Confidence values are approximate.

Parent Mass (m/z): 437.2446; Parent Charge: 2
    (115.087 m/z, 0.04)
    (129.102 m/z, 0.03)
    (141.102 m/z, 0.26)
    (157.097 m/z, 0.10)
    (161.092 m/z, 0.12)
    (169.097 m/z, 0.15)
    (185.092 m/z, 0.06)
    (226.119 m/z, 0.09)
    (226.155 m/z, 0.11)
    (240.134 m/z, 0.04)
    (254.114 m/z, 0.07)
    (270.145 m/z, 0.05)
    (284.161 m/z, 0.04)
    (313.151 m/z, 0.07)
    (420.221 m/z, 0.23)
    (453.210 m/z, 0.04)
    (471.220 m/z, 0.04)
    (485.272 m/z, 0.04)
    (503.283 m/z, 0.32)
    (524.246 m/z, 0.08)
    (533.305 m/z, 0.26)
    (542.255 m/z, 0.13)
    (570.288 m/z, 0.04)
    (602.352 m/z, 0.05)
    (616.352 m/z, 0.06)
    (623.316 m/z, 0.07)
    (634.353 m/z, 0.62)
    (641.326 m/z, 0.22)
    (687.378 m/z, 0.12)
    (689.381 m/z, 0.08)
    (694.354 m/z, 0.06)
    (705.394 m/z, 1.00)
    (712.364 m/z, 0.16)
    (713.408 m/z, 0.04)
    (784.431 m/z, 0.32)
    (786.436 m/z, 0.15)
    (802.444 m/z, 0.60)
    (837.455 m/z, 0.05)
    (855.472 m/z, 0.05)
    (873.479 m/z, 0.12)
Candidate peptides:
1. APATLASRS, probability 0.75
2. APATLSSRA, probability 0.15
More than one peptide fits the precursor and some of the fragments.
Measured neutral mass: 872.475 Da
Peak labels under the best match: y4+ 420.22, y5+ 533.31, y6+ 634.35, y7+ 705.39, y8+ 802.44, b2+ 169.10, b3+ 240.13, y7-H2O+ 687.38, y8-H2O+ 784.43, a2+ 141.10, prec+ 873.48, PAT internal 270.15
Probable second peptide in the scan: SPSVPKTSA (2+, m/z 437.24): b2+ 185.09, y5+ 503.28, y6+ 602.35, y7+ 689.38, y8+ 786.44

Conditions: In terms of species, the sample is from Homo sapiens. Sample details: material: primary tumor tissue (large intestine); clinical group: mucinous adenocarcinoma; extract: HLA class I peptides (W6/32 immunoprecipitation). Prep note: protease digestion skipped. Acquisition instrument: Orbitrap Ascend.